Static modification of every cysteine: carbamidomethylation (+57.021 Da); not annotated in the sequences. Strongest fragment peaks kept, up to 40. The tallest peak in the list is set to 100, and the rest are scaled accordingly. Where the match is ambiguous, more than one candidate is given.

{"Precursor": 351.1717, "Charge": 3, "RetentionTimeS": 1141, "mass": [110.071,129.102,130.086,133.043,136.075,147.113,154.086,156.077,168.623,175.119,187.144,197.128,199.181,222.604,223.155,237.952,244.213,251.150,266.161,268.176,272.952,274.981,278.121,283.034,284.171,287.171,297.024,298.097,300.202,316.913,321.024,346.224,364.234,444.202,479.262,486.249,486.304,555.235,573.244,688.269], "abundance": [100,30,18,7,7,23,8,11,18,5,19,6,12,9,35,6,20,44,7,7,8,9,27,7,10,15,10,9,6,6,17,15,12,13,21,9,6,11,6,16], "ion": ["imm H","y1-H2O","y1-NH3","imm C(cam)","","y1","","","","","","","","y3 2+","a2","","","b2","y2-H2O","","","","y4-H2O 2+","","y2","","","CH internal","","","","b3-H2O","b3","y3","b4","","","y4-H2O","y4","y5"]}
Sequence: HLIDECHK (confident)
Calculated mass: 1050.4917 Da | Matched intensity: 66% | Order not shown by the fragments: H1-L2

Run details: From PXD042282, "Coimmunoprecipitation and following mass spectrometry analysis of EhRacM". Sample organism: Entamoeba histolytica HM-1:IMSS. Digestion was done with trypsin. Instrument | Orbitrap Fusion Lumos.